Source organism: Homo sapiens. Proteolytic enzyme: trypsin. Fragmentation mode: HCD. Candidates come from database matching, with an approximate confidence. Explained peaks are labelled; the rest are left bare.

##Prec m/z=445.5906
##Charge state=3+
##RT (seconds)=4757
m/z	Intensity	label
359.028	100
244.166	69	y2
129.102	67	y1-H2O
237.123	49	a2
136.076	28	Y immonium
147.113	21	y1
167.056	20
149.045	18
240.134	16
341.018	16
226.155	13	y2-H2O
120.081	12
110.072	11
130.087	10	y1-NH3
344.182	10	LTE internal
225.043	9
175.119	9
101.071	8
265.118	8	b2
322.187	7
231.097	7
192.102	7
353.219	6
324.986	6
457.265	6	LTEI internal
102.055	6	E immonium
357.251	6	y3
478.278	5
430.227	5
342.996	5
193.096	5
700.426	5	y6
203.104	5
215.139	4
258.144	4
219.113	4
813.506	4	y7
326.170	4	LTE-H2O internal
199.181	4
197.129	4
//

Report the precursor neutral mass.
In daltons, 1333.750, from (m/z − 1.00728) × 3.

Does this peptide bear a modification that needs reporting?
No, nothing to report.

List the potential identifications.
1. TYEKLTEIIPK [99%]

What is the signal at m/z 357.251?
That's y3 at m/z 357.251, in other words the last 3 residues (IPK), charge 1+.